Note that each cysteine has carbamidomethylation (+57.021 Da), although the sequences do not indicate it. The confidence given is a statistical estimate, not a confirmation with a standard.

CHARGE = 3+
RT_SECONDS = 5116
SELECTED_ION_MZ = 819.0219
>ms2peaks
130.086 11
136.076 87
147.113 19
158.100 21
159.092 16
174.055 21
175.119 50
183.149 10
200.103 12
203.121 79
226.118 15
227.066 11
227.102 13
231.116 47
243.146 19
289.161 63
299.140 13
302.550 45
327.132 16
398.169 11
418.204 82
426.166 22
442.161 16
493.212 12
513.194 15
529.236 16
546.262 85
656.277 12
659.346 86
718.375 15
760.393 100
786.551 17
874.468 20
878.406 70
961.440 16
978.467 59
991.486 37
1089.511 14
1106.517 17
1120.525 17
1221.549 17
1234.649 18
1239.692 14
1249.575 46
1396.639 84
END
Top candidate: MVFDYYASGAEDQW(+31.99)TLQENR - 90%
Formula: C107H151N27O38S | Precursor error: +0.2 ppm | Cleavages seen: 12 of 19 | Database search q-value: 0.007 | Source protein: (S)-2-hydroxy-acid oxidase (KK1_014425, A0A151SW34) | Position in protein: 20-39 | Precursor neutral mass: 2454.044 Da | Order taken from the database: M1-V2, F3-D4, Y6-E11
Ions assigned:
136.076  imm Y
159.092  imm W
175.119  y1
203.121  a2
231.116  b2
289.161  y2
299.140  YY-CO internal
327.132  YY internal
398.169  YYA internal
418.204  y3
426.166  FDY internal
442.161  DYY internal
493.212  b4
513.194  DYYA internal
529.236  y4-NH3
546.262  y4
656.277  b5
659.346  y5
760.393  y6
961.440  y7-NH3
978.467  y7
1106.517  y8
1221.549  y9

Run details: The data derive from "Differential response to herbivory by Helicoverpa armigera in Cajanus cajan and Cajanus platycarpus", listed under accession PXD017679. Derived from Cajanus cajan. Sample conditions: material: leaf. Cleavage enzyme: trypsin. Acquired on Q Exactive HF.